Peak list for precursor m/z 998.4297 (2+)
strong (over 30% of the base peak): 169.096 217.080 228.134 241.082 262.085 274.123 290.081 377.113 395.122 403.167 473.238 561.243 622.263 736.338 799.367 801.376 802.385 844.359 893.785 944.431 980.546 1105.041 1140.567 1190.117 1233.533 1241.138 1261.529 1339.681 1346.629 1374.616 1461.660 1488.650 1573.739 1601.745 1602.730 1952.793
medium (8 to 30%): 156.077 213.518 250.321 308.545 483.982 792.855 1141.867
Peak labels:
m/z 395.122: y3+ +C[Carbamidomethyl]ES
m/z 561.243: b5+
m/z 844.359: b8+ +PGE
m/z 1261.529: b12+
m/z 1374.616: b13+ +L
m/z 1488.650: b14+ +N
m/z 1601.745: b15+ +L
m/z 801.376: b15++
m/z 217.080: y2-H2O+
m/z 377.113: y3-H2O+
m/z 622.263: b12-H2O++
m/z 792.855: b15-NH3++
m/z 1233.533: a12+
m/z 1573.739: a15+
m/z 403.167: internal LC[Carbamidomethyl]E
Proposed sequence: GEMSRPGEVC[Carbamidomethyl]SALNLC[Carbamidomethyl]ES
Reliability: 0.90
PTMs: carbamidomethylation on C10 and carbamidomethylation on C16
Calculated mass: 1994.8496 Da
Mass error: -2.4 ppm
Cleavages seen: 6 of 17
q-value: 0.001
Protein match: Prosaposin (PSAP, P07602)
Residues: 123-140
Protein's organism: Homo sapiens
Neutral mass: 1994.845 Da
Peptide ends: one end was not made by the enzyme
Stretches of unproven order: G1-R5, P6-E8, V9-A12, C16-S18

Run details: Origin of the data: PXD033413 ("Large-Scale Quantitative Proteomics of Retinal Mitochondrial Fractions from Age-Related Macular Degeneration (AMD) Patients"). The sample derives from Homo sapiens. Conditions of this sample: material: retinal pigment epithelium, organelle-enriched fraction; clinical group: early AMD (Minnesota Grading System stage 2). The peptides result from digestion with trypsin. Mass spectrometer: Orbitrap Fusion Lumos.